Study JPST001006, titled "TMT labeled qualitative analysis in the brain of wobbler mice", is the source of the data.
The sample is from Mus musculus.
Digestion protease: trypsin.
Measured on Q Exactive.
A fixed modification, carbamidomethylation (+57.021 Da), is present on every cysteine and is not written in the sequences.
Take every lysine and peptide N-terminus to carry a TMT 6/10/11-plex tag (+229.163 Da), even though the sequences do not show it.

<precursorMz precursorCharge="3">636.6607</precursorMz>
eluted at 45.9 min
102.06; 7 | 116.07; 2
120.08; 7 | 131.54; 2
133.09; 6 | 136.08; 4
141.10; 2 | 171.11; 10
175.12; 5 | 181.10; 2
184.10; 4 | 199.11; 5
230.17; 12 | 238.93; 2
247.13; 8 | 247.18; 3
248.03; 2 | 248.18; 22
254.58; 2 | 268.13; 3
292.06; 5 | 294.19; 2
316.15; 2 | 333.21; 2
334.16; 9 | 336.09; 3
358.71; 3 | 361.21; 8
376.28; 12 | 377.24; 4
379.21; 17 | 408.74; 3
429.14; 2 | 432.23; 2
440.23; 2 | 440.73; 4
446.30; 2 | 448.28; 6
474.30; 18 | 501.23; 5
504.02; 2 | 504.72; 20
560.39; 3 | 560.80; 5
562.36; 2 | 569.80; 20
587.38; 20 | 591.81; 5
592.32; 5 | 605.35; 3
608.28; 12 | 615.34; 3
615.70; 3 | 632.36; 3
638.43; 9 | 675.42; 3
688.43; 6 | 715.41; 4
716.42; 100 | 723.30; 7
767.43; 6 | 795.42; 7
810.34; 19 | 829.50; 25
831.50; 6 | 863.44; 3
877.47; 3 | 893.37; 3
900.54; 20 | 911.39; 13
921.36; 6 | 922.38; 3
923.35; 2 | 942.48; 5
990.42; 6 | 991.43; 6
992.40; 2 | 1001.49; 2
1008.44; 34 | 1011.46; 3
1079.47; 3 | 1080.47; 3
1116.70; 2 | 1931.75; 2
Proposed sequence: MILEIAPTSDNDFGR, probability 99%
PTMs: only the fixed ones
Theoretical neutral mass: 1906.9662 Da
Matched intensity: 60%
Backbone bonds with an ion: 12 of 14
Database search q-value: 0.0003
From protein: Neural cell adhesion molecule 2 (Ncam2, O35136)
Residues: 458-472
Protein's organism: Mus musculus
Annotated peaks:
immonium E: 102.06
immonium F: 120.08
PT-CO internal: 171.11
y1: 175.12
PT-H2O internal: 181.10
PT internal: 199.11
whole tag: 230.17
b1: 361.21
y3: 379.21
a2: 446.30
b2: 474.30
y9 2+: 504.72
b3: 587.38
y5: 608.28
a4: 688.43
b4: 716.42
y6: 723.30
y7: 810.34
b5: 829.50
y8-H2O: 893.37
b6: 900.54
y8: 911.39
y9-H2O: 990.42
y9: 1008.44
y10: 1079.47
y10 M+1: 1080.47